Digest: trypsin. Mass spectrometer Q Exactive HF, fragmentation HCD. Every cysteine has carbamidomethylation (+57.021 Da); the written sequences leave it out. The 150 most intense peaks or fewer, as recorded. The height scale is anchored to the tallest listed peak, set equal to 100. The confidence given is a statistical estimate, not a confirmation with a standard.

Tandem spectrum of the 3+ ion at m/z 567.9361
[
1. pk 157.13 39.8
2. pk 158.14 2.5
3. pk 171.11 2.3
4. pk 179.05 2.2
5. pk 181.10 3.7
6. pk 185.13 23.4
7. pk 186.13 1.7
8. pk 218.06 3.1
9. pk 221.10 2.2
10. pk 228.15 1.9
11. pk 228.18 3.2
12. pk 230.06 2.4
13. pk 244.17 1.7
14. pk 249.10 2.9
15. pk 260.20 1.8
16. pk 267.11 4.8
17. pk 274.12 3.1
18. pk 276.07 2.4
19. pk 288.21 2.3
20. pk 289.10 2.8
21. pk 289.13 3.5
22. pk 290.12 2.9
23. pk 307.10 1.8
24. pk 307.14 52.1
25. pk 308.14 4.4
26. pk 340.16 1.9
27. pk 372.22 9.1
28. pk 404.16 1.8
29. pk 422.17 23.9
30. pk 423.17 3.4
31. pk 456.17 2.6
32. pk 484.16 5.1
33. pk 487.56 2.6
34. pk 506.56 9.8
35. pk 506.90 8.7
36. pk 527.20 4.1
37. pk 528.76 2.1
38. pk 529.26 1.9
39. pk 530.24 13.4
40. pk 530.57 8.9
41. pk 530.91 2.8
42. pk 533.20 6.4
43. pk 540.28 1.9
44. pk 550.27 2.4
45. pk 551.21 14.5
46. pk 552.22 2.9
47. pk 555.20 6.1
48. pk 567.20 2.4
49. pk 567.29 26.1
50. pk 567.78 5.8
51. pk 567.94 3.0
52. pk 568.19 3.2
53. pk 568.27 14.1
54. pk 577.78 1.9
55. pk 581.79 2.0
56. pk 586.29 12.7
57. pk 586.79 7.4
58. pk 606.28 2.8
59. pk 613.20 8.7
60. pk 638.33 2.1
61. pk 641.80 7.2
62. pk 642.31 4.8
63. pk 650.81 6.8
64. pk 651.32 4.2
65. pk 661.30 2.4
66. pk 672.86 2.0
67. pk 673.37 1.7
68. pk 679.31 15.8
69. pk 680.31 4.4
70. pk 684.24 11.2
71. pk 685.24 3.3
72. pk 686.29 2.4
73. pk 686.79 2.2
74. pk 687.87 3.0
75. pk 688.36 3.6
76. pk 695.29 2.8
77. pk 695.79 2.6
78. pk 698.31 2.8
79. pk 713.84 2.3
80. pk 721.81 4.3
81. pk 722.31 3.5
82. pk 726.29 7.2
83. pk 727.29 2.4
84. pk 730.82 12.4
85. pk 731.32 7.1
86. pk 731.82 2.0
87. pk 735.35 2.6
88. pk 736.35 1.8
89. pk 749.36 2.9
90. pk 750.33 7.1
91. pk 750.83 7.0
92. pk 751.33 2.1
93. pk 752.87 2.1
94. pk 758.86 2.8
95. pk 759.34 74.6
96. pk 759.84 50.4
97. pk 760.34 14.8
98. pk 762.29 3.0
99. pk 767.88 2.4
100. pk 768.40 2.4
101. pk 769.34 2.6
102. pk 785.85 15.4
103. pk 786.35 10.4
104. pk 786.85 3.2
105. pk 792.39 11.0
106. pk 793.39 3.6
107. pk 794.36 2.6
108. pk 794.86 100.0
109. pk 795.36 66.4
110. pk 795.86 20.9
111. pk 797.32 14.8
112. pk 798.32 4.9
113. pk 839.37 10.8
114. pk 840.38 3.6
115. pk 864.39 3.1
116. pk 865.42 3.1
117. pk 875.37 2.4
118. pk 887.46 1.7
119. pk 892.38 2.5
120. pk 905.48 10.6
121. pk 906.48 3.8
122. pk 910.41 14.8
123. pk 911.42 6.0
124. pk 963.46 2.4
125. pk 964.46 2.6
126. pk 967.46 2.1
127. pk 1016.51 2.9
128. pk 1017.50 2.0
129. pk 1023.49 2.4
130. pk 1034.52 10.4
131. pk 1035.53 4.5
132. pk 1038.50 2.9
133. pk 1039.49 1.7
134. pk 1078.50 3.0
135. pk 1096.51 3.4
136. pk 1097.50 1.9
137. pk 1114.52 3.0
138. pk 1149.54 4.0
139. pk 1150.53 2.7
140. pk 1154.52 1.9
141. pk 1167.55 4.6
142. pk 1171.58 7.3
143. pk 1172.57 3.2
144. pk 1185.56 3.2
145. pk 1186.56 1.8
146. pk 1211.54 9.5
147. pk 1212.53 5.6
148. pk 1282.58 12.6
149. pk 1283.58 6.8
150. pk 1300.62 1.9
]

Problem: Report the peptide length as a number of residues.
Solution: Number of residues: 14.

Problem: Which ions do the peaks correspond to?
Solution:
307.14  y2
422.17  y3
551.21  y4
679.31  y5
340.16  y5++
792.39  y6
905.48  y7
1034.52  y8
1171.58  y9
586.29  y9++
1300.62  y10
650.81  y10++
487.56  y11+++
759.34  y12++
506.56  y12+++
794.86  y13++
530.24  y13+++
185.13  b2
797.32  b7
910.41  b8
1023.49  b9
289.13  y2-H2O
290.12  y2-NH3
404.16  y3-H2O
533.20  y4-H2O
661.30  y5-H2O
1016.51  y8-H2O
577.78  y9-NH3++
641.80  y10-H2O++
750.33  y12-H2O++
785.85  y13-H2O++
769.34  b13-H2O++
157.13  a2
567.94  p+++
218.06  int. GC
249.10  int. EH-H2O
267.11  int. EH
276.07  int. N(+0.98)C
289.10  int. AGC
484.16  int. GCEH
158.14  a2 isotope
186.13  b2 isotope
308.14  y2 isotope
423.17  y3 isotope
506.90  y12+++ isotope
530.57  y13+++ isotope
530.91  y13+++ 2nd isotope
552.22  y4 isotope
586.79  y9++ isotope
642.31  y10-H2O++ isotope
651.32  y10++ isotope
680.31  y5 isotope
750.83  y12-H2O++ isotope
751.33  y12-H2O++ 2nd isotope
759.84  y12++ isotope
760.34  y12++ 2nd isotope
786.35  y13-H2O++ isotope
786.85  y13-H2O++ 2nd isotope
793.39  y6 isotope
795.36  y13++ isotope
795.86  y13++ 2nd isotope
798.32  b7 isotope
906.48  y7 isotope
911.42  b8 isotope
1017.50  y8-H2O isotope
1035.53  y8 isotope
1172.57  y9 isotope

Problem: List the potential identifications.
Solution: IAGCEHELLKEN(+0.98)CK, 99%